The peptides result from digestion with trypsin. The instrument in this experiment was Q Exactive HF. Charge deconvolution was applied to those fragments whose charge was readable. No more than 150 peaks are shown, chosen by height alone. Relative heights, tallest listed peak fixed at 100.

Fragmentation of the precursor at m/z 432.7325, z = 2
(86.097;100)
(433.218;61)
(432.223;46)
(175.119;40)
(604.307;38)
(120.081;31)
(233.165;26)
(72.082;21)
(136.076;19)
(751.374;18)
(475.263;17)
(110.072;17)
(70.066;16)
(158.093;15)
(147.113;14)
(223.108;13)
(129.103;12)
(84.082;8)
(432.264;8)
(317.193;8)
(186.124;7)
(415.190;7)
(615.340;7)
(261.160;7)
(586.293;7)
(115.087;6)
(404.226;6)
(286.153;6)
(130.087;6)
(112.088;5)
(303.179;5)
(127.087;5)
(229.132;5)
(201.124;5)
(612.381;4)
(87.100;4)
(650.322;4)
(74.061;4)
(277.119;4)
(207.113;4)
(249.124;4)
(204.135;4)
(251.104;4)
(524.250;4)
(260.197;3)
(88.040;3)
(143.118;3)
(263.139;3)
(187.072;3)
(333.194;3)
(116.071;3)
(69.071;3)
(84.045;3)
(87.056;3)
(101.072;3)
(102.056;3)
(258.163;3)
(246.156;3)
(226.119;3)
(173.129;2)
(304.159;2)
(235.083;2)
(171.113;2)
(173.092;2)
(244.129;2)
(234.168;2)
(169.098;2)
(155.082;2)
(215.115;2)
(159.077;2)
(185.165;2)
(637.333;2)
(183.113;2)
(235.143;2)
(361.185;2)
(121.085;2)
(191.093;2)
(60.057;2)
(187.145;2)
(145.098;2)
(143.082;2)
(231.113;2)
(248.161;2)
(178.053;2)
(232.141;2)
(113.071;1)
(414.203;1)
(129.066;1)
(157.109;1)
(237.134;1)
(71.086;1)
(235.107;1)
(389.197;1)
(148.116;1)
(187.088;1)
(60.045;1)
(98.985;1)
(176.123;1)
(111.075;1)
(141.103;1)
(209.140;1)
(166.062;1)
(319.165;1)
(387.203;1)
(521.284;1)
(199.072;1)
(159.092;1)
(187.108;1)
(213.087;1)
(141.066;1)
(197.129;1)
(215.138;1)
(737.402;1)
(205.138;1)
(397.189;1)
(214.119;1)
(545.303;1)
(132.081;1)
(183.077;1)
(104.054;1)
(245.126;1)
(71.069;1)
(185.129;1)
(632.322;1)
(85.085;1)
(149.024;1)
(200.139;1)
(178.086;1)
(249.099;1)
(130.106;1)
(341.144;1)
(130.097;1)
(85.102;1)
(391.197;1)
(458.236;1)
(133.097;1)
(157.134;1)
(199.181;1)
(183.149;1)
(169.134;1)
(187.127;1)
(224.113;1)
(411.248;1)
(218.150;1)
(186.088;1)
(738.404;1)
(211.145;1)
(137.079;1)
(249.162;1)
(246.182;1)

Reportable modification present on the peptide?
No, none to report.

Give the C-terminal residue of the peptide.
Arginine [R].

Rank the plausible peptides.
IFEATGAR - very high, 99%

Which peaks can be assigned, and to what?
175.119 y1
246.156 y2
303.179 y3
404.226 y4
475.263 y5
604.307 y6
751.374 y7
261.160 b2
157.109 y1-H2O
158.093 y1-NH3
229.132 y2-NH3
286.153 y3-NH3
387.203 y4-NH3
458.236 y5-NH3
586.293 y6-H2O
233.165 a2
101.072 GA-CO internal
129.066 GA internal
141.066 TG-H2O internal
145.098 AT-CO internal
155.082 AT-H2O internal
159.077 TG internal
173.092 AT internal
249.124 FE-CO internal
277.119 FE internal
74.061 Imm-T
84.045 Imm-E-H2O
86.097 Imm-L/I
102.056 Imm-E
112.088 Imm-R-NH3
120.081 Imm-F
87.100 Imm-L/I iso1
121.085 Imm-F iso1
176.123 y1 iso1
234.168 a2 iso1

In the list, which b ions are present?
b2.

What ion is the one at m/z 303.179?
What appears at m/z 303.179 is y3, namely the last 3 residues (GAR), charge 1+.

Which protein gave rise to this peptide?
Dibenzothiophene desulfurization enzyme C (soxC2, A0ABY3YX01), residues 351 to 358.